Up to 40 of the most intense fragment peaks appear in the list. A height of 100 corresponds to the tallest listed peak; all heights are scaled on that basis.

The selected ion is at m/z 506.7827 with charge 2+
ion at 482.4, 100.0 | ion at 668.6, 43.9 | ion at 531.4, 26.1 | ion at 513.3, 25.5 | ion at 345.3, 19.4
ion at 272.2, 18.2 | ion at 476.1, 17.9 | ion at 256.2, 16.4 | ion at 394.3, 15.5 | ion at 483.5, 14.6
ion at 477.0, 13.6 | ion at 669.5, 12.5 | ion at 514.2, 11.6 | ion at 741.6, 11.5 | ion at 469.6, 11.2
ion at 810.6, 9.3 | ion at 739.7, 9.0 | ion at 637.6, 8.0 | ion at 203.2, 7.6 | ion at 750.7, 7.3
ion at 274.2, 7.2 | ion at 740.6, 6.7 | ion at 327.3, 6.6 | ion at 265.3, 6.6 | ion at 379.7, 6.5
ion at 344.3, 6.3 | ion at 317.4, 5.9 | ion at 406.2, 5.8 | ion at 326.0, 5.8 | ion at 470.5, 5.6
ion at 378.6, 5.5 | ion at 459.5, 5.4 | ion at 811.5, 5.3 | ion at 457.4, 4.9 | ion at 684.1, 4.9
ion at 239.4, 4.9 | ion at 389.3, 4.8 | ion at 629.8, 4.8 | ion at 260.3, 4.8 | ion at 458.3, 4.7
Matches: {"TTAAWPIPR": "99%"}
Modified residues: none; Elemental formula: C47H73N13O12; Calculated mass: 1011.5502 Da; Precursor mass error: +0.7 ppm; Explained intensity: 68%; Backbone bonds with an ion: 5 of 8; Taxon: Sus scrofa
Interpreted peaks:
272.2,y2+
482.4,y4+
668.6,y5+
739.7,y6+
810.6,y7+
203.2,b2+
274.2,b3+
345.3,b4+
531.4,b5+
741.6,b7+
256.2,b3-H2O+
327.3,b4-H2O+
513.3,b5-H2O+
317.4,a4+
483.5,y4+ 13C
514.2,b5-H2O+ 13C
669.5,y5+ 13C
811.5,y7+ 13C

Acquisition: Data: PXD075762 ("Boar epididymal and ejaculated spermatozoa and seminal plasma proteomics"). Sample species: Sus scrofa domesticus. Experimental condition: strain: Pietrain; material: epididymal spermatozoa; health: mature fertile; fraction: gel band 19; extract: SDS extraction, SDS-PAGE in-gel tryptic digest. For digestion, trypsin was used. The measurements used LTQ Orbitrap Velos as the mass spectrometer and CID for fragmentation. The fragment scans are low resolution (about ±0.5 m/z).